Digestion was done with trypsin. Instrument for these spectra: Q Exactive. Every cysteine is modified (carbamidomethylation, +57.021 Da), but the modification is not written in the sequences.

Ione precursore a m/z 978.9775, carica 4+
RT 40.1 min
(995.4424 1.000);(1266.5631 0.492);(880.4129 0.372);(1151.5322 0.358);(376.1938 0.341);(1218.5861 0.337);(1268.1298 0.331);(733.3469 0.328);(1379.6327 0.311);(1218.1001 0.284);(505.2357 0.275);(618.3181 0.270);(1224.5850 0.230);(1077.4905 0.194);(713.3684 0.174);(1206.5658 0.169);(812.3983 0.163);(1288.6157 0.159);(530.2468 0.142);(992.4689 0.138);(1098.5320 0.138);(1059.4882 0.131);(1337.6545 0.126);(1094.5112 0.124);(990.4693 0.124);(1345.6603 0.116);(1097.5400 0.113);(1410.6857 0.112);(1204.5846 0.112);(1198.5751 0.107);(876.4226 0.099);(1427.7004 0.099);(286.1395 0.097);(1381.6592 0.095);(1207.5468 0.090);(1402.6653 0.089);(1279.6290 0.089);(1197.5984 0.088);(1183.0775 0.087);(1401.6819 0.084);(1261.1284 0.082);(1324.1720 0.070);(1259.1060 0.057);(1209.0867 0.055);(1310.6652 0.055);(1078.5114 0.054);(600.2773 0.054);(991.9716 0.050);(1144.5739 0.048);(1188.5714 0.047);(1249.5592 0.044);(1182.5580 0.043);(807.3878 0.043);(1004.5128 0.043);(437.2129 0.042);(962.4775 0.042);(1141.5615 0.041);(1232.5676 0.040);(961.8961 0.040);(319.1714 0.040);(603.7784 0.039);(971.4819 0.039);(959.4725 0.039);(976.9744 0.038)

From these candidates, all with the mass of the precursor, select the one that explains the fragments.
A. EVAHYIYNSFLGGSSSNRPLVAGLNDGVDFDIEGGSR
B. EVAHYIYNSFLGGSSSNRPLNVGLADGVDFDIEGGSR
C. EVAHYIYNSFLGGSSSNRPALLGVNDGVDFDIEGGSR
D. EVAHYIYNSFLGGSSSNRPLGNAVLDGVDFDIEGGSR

D: EVAHYIYNSFLGGSSSNRPLGNAVLDGVDFDIEGGSR. Matching the b and y ions to the spectrum gives 23 for A, 23 for B, 23 for C and 27 for D.

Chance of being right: 0.99
Labelled peaks:
internal-LDG	286.1395
y3+	319.1714
y4+	376.1938
b4+	437.2129
y5+	505.2357
b9-H2O++	530.2468
b5+	600.2773
b10-H2O++	603.7784
y6+	618.3181
b6+	713.3684
y7+	733.3469
b23+++	812.3983
b7+	876.4226
y8+	880.4129
a8+	962.4775
b8+	990.4693
b18++	991.9716
y9+	995.4424
b9-H2O+	1059.4882
b9+	1077.4905
y10+	1094.5112
y22++	1144.5739
y11+	1151.5322
b22++	1182.5580
b10-H2O+	1206.5658
b10-NH3+	1207.5468
b23-H2O++	1209.0867
b23++	1218.1001
b10+	1224.5850
b24-NH3++	1259.1060
y12+	1266.5631
y26-H2O++	1279.6290
y26++	1288.6157
b25++	1324.1720
b11+	1337.6545
y13+	1379.6327
b26++	1381.6592
b27-NH3++	1401.6819